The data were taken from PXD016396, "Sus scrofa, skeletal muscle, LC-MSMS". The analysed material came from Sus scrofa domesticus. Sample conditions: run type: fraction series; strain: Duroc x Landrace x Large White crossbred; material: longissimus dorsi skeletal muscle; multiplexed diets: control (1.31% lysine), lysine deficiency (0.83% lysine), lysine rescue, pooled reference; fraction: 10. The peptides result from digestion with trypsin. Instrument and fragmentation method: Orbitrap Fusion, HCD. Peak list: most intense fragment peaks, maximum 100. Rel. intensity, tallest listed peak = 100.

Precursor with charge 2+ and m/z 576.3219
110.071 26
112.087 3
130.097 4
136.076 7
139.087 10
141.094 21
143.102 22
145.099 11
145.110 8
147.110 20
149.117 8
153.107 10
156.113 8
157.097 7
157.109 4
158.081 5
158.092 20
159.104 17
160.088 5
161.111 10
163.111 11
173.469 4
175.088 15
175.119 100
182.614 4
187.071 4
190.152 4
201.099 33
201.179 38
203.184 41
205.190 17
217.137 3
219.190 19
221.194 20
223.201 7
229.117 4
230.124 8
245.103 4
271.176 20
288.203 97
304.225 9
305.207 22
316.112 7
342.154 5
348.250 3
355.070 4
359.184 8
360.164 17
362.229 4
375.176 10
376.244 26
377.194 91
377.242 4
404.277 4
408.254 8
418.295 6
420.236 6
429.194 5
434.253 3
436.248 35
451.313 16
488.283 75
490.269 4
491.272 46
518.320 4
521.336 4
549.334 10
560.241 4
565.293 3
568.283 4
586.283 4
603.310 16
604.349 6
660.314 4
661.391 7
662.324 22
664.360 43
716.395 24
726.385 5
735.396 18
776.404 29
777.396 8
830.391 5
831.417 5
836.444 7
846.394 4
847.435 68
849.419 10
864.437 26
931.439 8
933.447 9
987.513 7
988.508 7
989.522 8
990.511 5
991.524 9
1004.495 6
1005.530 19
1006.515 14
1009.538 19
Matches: {"(+304.21)-MLDAEIR": 0.98}
Modifications: an iTRAQ 8-plex tag on the N-terminus
Chemical formula: C42[13C]7H86N13[15N]O15S
Explained intensity: 34%
Backbone bonds with an ion: 6 of 6
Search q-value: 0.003
Cleavage: one end was not made by the enzyme
Stretches of unproven order: none
Assigned peaks:
175.119 y_1
288.203 y_2
488.283 y_4
603.310 y_5
716.395 y_6
436.248 b_1
549.334 b_2
664.360 b_3
735.396 b_4
864.437 b_5
157.109 y_1-H2O
158.092 y_1-NH3
271.176 y_2-NH3
586.283 y_5-NH3
408.254 a_1
521.336 a_2
836.444 a_5
316.112 internal DAE
429.194 internal LDAE
112.087 imm(R-NH3)